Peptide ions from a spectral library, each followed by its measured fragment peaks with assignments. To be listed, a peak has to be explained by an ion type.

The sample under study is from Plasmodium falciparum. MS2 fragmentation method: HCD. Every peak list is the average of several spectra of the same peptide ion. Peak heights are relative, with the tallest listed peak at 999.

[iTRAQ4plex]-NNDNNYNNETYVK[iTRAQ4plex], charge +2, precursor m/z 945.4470
136.076	205	immonium Y
145.109	220	intact tag
229.094	277	int NN
230.078	109	int ND
259.153	195	b1
291.216	999	y1
373.196	91	b2
390.285	329	y2
553.349	169	y3
602.267	154	b4
654.398	171	y4
716.312	210	b5
783.441	83	y5
936.943	147	precursor-17^2
993.420	71	b7
1011.528	98	y7
How sure: confident

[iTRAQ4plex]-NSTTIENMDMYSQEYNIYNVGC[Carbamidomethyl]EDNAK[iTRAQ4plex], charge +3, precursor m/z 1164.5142
104.053	77	immonium M
136.076	700	immonium Y
145.109	153	intact tag
200.140	95	int NI-28
215.140	83	int TI
216.099	191	int SQ
228.135	131	int NI
258.109	100	int QE
259.153	104	b1
278.114	269	int YN
291.216	669	y1
345.141	165	int SQE
362.254	260	y2
391.198	93	int YNI
447.235	139	b3
476.298	476	y3
508.206	102	int YSQE
530.271	287	b4-18
548.282	293	b4
591.326	192	y4
633.371	78	a5
643.356	279	b5-18
661.366	365	b5
720.367	137	y5
790.409	363	b6
880.399	175	y6
904.452	336	b7
920.396	87	y7-17
937.420	999	y7
1035.490	209	b8
1036.493	338	y8
1133.505	140	b9-17
1150.523	781	b9
1281.560	269	b10
1313.592	263	y10
How sure: confident

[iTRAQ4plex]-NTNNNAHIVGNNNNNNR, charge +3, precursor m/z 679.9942
110.071	999	immonium H
145.109	133	intact tag
175.119	149	y1
229.094	177	int NN
259.154	176	b1
455.717	396	b7^2
512.259	66	b8^2
588.289	78	b4
631.293	125	y5
702.332	240	b5
773.369	593	b6
916.402	270	y8
998.443	59	y9-17
1015.470	440	y9
1128.555	137	y10
How sure: confident

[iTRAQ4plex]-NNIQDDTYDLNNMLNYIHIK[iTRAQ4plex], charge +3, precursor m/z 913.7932
136.076	191	immonium Y
145.109	82	intact tag
251.149	52	int IH
259.152	43	b1
291.215	650	y1
373.195	180	b2
404.299	725	y2
458.285	239	a3
473.222	70	int LNNM
486.279	380	b3
522.819	43	y7^2
541.358	999	y3
614.338	470	b4
654.443	315	y4
729.365	209	b5
817.506	166	y5
844.392	262	b6
927.431	105	b7-18
931.549	205	y6
945.439	146	b7
1044.634	97	y7
How sure: confident